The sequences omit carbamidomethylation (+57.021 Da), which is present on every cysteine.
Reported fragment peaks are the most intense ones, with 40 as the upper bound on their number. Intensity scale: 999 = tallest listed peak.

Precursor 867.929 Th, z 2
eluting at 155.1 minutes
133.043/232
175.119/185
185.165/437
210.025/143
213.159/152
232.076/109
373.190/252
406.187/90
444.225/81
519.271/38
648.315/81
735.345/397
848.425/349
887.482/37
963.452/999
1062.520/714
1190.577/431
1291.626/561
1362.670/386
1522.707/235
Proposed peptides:
1) VICATQVDLSELCAR (very high)
Mods: only the fixed ones
Formula: C71H123N21O25S2
Theoretical neutral mass: 1733.8440 Da
Share of listed intensity explained: 97%
Protein: HTH-type transcriptional regulatory protein TyrR (phhR, Q88EH4)
Protein positions: 344-358
Taxon: Pseudomonas putida
Peak assignments: 133.043 (imm(C(cam))) | 175.119 (y1) | 185.165 (a2) | 213.159 (b2) | 232.076 (CA internal) | 373.190 (b3) | 406.187 (y3) | 444.225 (b4) | 519.271 (y4) | 648.315 (y5) | 735.345 (y6) | 848.425 (y7) | 963.452 (y8) | 1062.520 (y9) | 1190.577 (y10) | 1291.626 (y11) | 1362.670 (y12) | 1522.707 (y13)

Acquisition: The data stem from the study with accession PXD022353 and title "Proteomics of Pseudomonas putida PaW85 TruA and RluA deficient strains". The sample originates from Pseudomonas putida KT2440. Experimental condition: strain: PaW85 (KT2440 isogenic); material: whole cells; genotype: truA deletion; medium: M9 glucose + casamino acids; time: mid-log phase. For digestion, trypsin was used. MS used: LTQ Orbitrap XL.